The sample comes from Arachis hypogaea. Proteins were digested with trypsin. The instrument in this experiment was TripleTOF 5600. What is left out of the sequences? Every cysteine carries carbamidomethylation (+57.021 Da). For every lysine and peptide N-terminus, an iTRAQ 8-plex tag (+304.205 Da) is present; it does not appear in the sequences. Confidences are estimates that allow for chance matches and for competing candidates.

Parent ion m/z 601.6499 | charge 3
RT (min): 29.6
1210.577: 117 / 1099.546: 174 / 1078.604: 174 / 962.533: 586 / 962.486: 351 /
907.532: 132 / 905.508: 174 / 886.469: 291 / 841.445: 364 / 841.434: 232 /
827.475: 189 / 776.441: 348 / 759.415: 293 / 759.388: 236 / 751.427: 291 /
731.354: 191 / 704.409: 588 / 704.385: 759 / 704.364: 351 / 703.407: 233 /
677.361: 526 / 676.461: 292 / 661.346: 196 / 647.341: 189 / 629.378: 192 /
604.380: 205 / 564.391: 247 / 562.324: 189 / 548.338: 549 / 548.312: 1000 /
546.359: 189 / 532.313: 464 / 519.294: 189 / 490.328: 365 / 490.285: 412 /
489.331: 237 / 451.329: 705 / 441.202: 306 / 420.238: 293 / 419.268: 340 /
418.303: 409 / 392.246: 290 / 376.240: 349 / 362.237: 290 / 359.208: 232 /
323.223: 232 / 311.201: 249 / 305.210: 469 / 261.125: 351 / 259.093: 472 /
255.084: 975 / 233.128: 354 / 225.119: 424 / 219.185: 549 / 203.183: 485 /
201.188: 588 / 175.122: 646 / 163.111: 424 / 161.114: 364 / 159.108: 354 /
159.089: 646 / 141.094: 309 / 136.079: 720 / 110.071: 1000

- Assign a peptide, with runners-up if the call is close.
  #1 GQVDHWVEPYLR (very strong)

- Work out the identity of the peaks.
  110.071 → H immonium
548.312 → y4
704.385 → b4
136.079 → Y immonium
159.089 → W immonium
677.361 → y5
305.210 → tag ion
490.285 → b2
841.445 → b5
776.441 → y6
759.415 → y6-NH3
362.237 → b1
1099.546 → y8

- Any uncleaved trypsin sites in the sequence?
  No missed cleavages.

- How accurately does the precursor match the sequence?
  The theoretical value, m/z 601.6546, yields a relative error of -7.7 ppm.

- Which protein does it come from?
  Importin N-terminal domain-containing protein (Ahy_A04g017260, A0A445DAJ0), residues 759 to 770; the same sequence is also encoded elsewhere (other genes: 1).